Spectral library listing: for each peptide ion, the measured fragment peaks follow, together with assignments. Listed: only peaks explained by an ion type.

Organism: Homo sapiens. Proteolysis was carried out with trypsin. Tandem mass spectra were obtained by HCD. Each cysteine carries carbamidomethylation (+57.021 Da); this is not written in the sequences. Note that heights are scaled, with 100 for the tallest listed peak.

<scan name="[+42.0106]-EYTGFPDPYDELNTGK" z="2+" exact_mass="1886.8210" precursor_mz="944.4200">
<masses>130.086 136.076 147.112 213.087 307.129 317.112 335.122 418.161 419.224 436.172 475.183 493.192 661.355 776.372 1036.494 1230.554 1231.548 1248.575 1452.646</masses>
<heights>7 18 11 9 23 15 13 18 10 14 27 11 14 8 61 7 10 100 7</heights>
<ann>"y1-NH3+" "imm(Y)" "y1+" "internal-PD" "a2+" "b2-H2O+" "b2+" "b3-H2O+" "y4+" "b3+" "b4-H2O+" "b4+" "y6+" "y7+" "y9+" "y11-H2O+" "y11-NH3+" "y11+" "y13+"</ann>
</scan>
ID confidence: 99%